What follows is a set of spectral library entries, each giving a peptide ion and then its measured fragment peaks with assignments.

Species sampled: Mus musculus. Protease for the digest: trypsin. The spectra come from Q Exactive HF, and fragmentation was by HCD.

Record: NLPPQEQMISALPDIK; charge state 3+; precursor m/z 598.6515
(120.081 6)
(129.066 3)
(129.102 7) (y1-H2O)
(130.086 4) (y1-NH3)
(138.091 3)
(141.102 3)
(147.112 9) (y1)
(155.117 7)
(164.034 5)
(173.128 3)
(175.118 25)
(181.060 18)
(183.112 12)
(185.165 6)
(188.103 4)
(198.086 3)
(199.070 9)
(200.138 42) (a2)
(213.086 15)
(216.097 100)
(217.136 3)
(226.117 4)
(228.133 8) (b2)
(240.097 3)
(260.196 24) (y2)
(272.160 4) (internal-ISA)
(284.158 4)
(298.173 4)
(312.153 4)
(323.170 7) (internal-PPQ)
(325.186 5) (b3)
(326.170 10) (internal-LPD)
(328.186 3)
(329.181 21)
(374.166 3)
(386.149 3)
(391.191 5)
(452.212 9) (internal-PPQE)
(469.241 3)
(472.274 36) (y4)
(504.277 5)
(580.269 17) (internal-PPQEQ)
(585.356 6) (y5)
(635.315 3)
(651.344 16)
(652.346 22)
(656.393 6) (y6)
(711.308 13) (internal-PPQEQM)
(743.427 25) (y7)
(766.367 19)
(767.371 37)
(783.918 4) (y14++)
(796.401 3)
(807.393 9) (b7)
(824.397 6)
(856.512 4) (y8)
(865.437 11)
(866.439 37)
(938.434 6) (b8)
(978.521 10)
(979.524 49)
(982.473 3)
(1090.561 3)
(1095.542 3)
Certainty: 0.99